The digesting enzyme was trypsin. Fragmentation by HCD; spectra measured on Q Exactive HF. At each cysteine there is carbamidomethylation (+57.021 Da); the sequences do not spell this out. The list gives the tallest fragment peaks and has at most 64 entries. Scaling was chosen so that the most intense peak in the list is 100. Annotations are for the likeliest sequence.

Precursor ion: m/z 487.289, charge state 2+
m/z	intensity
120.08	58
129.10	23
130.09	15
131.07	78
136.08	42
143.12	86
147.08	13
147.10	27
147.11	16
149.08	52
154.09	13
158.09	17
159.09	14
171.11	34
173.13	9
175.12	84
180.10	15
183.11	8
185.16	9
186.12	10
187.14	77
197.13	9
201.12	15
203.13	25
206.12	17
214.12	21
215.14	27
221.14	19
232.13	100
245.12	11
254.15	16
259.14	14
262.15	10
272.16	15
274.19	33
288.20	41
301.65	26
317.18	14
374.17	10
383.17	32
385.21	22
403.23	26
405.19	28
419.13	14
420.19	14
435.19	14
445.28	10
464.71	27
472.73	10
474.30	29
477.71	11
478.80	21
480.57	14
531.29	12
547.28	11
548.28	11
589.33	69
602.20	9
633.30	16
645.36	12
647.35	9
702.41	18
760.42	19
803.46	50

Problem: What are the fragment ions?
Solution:
| m/z | ion |
|---|---|
| 175.12 | y1 |
| 262.15 | y2 |
| 474.30 | y4 |
| 589.33 | y5 |
| 702.41 | y6 |
| 803.46 | y7 |
| 171.11 | b2 |
| 272.16 | b3 |
| 158.09 | y1-NH3 |
| 245.12 | y2-NH3 |
| 254.15 | b3-H2O |
| 143.12 | a2 |

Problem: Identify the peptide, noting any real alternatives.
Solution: GITLDLVSR - almost certain, 99%

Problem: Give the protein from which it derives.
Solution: Prolow-density lipoprotein receptor-related protein 1 (Lrp1, Q91ZX7), residues 372 to 380.

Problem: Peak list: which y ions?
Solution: y1, y2, y4, y5, y6 and y7.